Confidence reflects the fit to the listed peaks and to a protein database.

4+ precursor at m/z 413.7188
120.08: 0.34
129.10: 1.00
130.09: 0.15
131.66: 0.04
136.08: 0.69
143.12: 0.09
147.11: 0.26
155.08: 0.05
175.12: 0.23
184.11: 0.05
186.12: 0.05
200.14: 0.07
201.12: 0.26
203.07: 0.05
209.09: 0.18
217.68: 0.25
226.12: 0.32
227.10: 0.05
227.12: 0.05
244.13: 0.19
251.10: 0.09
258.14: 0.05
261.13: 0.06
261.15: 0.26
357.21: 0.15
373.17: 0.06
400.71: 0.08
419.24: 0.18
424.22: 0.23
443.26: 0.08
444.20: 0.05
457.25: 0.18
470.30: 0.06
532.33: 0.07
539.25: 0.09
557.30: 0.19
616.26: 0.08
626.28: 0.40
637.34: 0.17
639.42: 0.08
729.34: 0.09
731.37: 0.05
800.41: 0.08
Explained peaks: 129.10: y1-H2O, 130.09: y1-NH3, 136.08: immonium Y, 147.11: y1, 201.12: int IS, 203.07: int SD, 226.12: b2-H2O, 227.10: b2-NH3, 244.13: b2, 258.14: int KE, 261.15: y2, 357.21: int LKD, 373.17: b3, 400.71: b7++, 424.22: y3, 444.20: b4, 457.25: b8++, 470.30: int LKDL, 539.25: y4, 557.30: b5, 626.28: y5, 800.41: b7
Proposed sequence: DKEALKDLISDYNK
P(correct): 0.99
Could also be: none found
Modified residues: none; Chemical formula: C72H118N18O26; Bonds covered: 11 of 13; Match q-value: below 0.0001; Observed mass: 1650.846 Da; Order not fixed by the main ion series: D1-K2, K6-D7

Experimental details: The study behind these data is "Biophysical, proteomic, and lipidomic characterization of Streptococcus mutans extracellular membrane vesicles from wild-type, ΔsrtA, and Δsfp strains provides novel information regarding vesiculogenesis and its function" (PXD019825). Sample organism: Streptococcus mutans serotype C. Sample conditions: material: cytoplasmic membrane; medium: Terleckyj defined medium; genotype: srtA deletion. Protease for the digest: trypsin. Instrument = Q Exactive HF.